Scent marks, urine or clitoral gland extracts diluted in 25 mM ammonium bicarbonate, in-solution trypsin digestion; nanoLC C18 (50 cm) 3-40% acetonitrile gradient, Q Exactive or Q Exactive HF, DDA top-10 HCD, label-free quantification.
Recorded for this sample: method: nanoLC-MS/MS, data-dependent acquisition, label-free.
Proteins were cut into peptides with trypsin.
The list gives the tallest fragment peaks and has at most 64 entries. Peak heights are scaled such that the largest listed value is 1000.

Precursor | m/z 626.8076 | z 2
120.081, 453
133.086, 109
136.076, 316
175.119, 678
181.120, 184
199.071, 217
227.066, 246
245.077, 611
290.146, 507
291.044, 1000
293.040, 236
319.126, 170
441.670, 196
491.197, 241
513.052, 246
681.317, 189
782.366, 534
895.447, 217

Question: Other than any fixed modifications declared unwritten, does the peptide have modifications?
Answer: Yes (deamidation on N8).

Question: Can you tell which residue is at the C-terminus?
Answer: Arginine, R.

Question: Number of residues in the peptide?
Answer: Length: 10 residues.

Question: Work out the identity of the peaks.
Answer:
175.119,y(1) +R
290.146,y(2) +D
681.317,y(5) +YLN[Deamidated]
782.366,y(6) +T
895.447,y(7) +I
245.077,b(2) +ED
227.066,b(2)-H2O
136.076,imm(Y)

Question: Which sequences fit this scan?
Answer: EDIITYLN[Deamidated]DR - confident

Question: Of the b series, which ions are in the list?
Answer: b2.